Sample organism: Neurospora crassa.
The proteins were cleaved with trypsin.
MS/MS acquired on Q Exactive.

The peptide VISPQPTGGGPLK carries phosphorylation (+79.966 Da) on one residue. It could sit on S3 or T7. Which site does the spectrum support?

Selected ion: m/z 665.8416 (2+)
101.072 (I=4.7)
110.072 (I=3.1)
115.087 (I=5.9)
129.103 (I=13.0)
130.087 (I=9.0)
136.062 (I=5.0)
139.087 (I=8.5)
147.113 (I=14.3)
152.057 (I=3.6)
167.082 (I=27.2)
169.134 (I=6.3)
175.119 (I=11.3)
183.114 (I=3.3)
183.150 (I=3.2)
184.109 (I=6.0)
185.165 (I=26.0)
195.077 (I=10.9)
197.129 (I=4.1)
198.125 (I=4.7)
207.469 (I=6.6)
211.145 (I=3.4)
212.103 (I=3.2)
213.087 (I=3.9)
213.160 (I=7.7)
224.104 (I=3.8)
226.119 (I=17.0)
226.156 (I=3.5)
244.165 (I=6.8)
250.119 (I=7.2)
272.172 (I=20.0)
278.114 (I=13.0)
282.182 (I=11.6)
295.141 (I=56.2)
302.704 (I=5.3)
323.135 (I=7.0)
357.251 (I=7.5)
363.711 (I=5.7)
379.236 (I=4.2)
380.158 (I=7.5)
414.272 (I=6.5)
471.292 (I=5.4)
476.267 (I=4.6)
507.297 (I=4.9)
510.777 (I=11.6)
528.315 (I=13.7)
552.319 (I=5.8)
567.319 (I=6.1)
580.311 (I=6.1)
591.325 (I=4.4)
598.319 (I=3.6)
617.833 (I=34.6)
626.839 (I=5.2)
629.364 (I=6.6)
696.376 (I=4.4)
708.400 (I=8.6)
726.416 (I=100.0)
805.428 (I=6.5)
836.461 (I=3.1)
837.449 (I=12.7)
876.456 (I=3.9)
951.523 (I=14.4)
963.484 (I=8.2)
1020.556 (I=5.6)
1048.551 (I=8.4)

VIS[Phospho]PQPTGGGPLK, with S3 as the site. b3 at 380.158, y8 at 726.416 and y10 at 951.523 will fit S3 but will not fit T7.

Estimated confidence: very strong, 99%
Assigned peaks: {"101.072": "Q immonium", "129.103": "y1-H2O", "130.087": "y1-NH3", "147.113": "y1", "183.150": "int(PL-CO)", "185.165": "a2", "198.125": "int(PQ-CO)", "211.145": "int(PL)", "212.103": "int(GGP)", "213.160": "b2", "226.119": "int(PQ)", "282.182": "b3-H3PO4", "357.251": "y3", "363.711": "y8++", "379.236": "b4-H3PO4", "380.158": "b3", "414.272": "y4", "471.292": "y5", "476.267": "y10++", "507.297": "b5-H3PO4", "510.777": "y11-H3PO4++", "528.315": "y6", "567.319": "y12-H3PO4++", "629.364": "y7", "708.400": "y8-H2O", "726.416": "y8", "836.461": "y9-H2O", "837.449": "y9-NH3", "876.456": "b10-H3PO4", "951.523": "y10", "1020.556": "y11-H3PO4"}